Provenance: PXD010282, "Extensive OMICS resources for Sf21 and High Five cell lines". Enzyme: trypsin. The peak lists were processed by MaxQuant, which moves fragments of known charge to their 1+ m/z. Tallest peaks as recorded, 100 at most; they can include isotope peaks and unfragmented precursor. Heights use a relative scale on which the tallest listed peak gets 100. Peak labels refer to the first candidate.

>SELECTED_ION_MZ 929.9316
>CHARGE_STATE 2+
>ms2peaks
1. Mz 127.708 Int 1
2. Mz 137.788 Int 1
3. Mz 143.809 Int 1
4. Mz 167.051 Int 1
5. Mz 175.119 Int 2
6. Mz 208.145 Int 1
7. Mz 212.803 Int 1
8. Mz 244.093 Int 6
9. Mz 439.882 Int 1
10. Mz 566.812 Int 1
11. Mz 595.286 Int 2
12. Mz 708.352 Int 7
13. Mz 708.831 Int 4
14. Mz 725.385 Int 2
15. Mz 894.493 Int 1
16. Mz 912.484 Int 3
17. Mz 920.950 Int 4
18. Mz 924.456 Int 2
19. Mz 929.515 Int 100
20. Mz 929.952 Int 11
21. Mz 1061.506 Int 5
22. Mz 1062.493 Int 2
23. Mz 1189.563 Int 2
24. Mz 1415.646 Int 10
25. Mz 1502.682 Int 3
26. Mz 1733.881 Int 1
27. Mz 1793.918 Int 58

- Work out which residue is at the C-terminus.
  R (arginine).

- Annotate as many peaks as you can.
  175.119 y1+
244.093 b2+
595.286 y5+
924.456 y8+
1061.506 y9+
1189.563 y10+
1415.646 y12+
1502.682 y13+

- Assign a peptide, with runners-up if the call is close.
  ENISPEQHTDLFGSER
Confidence: 99%
Other contenders: n/a

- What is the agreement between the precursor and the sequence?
  The calculated m/z is 929.9319, so the error is -0.4 ppm.

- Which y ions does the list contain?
  y1, y5, y8, y9, y10, y12 and y13.

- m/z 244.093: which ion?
  At m/z 244.093: b2+, corresponding to the first 2 residues (EN), charge 1+.